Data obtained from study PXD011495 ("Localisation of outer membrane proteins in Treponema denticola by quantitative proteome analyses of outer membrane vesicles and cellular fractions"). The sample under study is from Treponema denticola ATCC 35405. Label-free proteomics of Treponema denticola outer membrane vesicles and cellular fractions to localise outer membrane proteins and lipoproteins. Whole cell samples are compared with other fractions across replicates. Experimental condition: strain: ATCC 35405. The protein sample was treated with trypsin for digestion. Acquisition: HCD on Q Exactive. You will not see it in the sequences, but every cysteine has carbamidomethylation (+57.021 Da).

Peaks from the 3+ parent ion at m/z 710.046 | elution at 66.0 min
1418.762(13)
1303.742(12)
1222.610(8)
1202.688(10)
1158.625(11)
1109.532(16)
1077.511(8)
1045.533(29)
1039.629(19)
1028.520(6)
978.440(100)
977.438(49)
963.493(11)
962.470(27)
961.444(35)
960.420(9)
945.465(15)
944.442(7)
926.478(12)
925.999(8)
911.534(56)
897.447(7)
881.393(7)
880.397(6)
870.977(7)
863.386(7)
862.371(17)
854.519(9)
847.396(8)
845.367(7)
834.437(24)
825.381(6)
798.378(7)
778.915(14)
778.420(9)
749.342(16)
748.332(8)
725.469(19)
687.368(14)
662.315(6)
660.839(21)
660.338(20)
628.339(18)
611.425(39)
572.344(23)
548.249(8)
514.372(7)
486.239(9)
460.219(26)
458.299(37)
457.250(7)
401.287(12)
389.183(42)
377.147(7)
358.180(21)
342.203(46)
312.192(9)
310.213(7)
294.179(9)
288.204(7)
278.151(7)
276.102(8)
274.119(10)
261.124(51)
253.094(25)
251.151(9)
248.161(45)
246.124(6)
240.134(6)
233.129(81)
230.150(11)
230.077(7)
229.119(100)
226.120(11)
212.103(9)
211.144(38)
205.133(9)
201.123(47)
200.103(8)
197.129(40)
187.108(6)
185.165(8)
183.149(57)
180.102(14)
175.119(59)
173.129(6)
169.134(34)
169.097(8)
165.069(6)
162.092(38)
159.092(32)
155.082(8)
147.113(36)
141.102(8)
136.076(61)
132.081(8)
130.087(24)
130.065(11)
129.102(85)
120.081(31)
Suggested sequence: (+26)-YAQALHDTYKGENPILIR (0.90)
Theoretical neutral mass: 2127.1113 Da
Matched intensity: 28%
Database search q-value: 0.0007
Protein: prolyl oligopeptidase (TDE_1195, Q73NF8)
Organism: Treponema denticola
Assigned peaks: 136.076 immonium Y, 162.092 a1, 175.119 y1, 233.129 a2, 261.124 b2, 288.204 y2, 389.183 b3, 401.287 y3, 460.219 b4, 514.372 y4, 611.425 y5, 725.469 y6, 778.420 y13^2, 778.915 y13^2 13C, 854.519 y7, 911.534 y8, 925.999 y16-17^2, 1039.629 y9, 1202.688 y10, 1303.742 y11, 1418.762 y12